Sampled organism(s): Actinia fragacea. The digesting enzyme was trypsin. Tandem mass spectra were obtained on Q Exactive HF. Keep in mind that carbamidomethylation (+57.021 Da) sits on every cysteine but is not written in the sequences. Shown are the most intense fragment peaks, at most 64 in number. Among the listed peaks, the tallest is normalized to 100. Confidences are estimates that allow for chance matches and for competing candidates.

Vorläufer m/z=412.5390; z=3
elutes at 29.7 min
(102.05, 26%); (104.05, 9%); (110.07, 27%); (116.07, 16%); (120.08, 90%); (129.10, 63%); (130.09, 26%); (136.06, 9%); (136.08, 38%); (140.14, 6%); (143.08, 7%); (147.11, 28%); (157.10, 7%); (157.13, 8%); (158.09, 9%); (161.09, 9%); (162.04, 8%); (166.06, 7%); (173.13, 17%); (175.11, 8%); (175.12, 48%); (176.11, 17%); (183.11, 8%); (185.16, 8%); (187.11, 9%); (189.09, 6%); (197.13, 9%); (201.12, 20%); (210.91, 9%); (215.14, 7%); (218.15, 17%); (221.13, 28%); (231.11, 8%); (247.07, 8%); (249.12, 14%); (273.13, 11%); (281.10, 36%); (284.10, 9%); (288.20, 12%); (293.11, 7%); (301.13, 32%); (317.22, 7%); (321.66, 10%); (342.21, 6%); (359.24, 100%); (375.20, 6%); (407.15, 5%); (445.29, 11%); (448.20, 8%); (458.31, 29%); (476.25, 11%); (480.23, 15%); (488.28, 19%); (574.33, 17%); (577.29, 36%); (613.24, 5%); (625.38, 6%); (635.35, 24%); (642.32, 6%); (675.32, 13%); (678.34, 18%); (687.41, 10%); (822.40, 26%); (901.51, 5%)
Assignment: LYHFGGDEVAK (0.99)
Modified residues: none | Chemical formula: C57H82N14O17 | Monoisotopic mass: 1234.5982 Da | Matched intensity: 36% | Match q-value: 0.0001 | Protein: beta-N-acetylhexosaminidase (LOC116300354, A0A6P8IC66) | Measured neutral mass: 1234.595 Da | Stretches of unproven order: L1-Y2, F4-G6, D7-E8
Fragment ions: [(120.08, "imm F"), (129.10, "y1-H2O"), (136.08, "imm Y"), (147.11, "y1"), (110.07, "imm H"), (102.05, "imm E"), (130.09, "y1-NH3"), (822.40, "y8"), (201.12, "y2-NH3"), (218.15, "y2"), (480.23, "y9(2+)"), (675.32, "b6"), (448.20, "internal YHF"), (317.22, "y3")]